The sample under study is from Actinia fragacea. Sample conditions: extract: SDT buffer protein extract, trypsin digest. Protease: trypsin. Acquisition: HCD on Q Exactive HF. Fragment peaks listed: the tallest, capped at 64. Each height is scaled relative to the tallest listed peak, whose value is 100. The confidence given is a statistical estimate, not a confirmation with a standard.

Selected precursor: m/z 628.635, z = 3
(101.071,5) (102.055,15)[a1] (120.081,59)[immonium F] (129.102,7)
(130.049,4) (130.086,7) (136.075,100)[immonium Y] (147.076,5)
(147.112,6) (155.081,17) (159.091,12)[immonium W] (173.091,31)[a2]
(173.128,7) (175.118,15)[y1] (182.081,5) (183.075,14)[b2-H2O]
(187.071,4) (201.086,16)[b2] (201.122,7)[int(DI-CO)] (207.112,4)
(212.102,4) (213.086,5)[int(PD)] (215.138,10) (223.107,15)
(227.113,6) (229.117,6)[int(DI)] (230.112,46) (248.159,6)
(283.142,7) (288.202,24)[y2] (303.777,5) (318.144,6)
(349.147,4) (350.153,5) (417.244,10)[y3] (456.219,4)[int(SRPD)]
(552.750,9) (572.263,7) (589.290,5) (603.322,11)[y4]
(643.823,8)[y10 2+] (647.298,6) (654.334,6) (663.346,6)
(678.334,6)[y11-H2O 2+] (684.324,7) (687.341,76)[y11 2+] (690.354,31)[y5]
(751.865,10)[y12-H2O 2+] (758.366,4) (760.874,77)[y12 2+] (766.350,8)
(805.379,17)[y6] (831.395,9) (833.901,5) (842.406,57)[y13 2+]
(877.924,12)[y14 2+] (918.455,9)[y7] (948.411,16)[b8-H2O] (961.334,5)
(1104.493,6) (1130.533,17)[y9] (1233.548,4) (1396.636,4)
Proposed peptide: EAYFSRPDIDSWELR
How sure: 99%
Modifications: none
Chemical formula: C85H122N22O27
Monoisotopic mass: 1882.8850 Da
Explained intensity: 71%
Backbone bonds with an ion: 13 of 14
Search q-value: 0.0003
Protein: Cytochrome c oxidase subunit 5A, mitochondrial (LOC116286447, A0A6P8GZ86)
Protein positions: 44-58
Order not shown by the fragments: P7-D8